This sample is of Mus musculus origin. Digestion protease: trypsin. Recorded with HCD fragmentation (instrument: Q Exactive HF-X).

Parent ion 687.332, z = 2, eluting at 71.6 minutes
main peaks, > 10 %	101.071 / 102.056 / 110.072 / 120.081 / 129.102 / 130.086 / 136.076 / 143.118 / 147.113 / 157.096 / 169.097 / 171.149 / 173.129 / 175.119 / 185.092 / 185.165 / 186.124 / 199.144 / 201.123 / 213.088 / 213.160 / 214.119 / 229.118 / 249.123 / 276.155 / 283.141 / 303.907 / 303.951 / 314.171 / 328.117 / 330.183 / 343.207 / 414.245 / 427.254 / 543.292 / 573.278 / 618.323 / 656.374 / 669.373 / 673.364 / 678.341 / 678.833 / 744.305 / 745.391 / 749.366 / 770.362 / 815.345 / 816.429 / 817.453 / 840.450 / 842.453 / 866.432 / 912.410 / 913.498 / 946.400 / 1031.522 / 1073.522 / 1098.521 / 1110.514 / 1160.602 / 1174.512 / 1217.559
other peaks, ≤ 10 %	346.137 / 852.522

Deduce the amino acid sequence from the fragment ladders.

The precursor at m/z 687.332 with charge 2+ has a neutral mass of 1372.649 Da.

y ladder as read from the C-terminus, with water plus a proton (19.018) as the base:
y1 175.119: +156.101 = R
y3 343.207: +168.088 = tentatively A + P, order unknown
y4 414.245: +71.038 = A
y5 543.292: +129.047 = E
y6 656.374: +113.082 = L/I
y7 842.453: +186.079 = W
y8 913.498: +71.045 = A
y9 1073.522: +160.024 = C(+57.02)
y11 1217.559: +144.037 = tentatively G + S, order unknown
Spacing between the final y ion and MH+: 156.10 = tentatively R, or G + V, order unknown

For the b series, read from the N-terminus and start from a proton (1.007):
b(n) 157.096: +156.089 = tentatively R, or G + V, order unknown
b(n) 214.119: +57.023 = G

Between the cleavages of b 214.119 and y 1073.522, by the precursor mass: 87.02 = S

Putting the steps together: {156.089}GSC(+57.02)AWLEA{168.088}R. This is not a full sequence. Any L could be I.

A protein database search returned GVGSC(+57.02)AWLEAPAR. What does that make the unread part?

156.089: GV, 156.090 by calculation
168.088: PA, 168.090 by calculation
The whole peptide comes to 1372.656 Da, against 1372.649 measured.

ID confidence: fairly high
Fragment annotation: {"a2": 129.102, "internal LEA": 314.171, "a3": 186.124, "y1": 175.119, "y7": 842.453, "y6": 656.374, "b3": 214.119, "y8": 913.498, "y5": 543.292, "y4": 414.245, "b11-H2O": 1110.514, "imm E": 102.056, "p-H2O 2+": 678.341, "y3": 343.207, "y11": 1217.559, "y9": 1073.522, "p-NH3 2+": 678.833, "b2": 157.096, "b4-H2O": 283.141}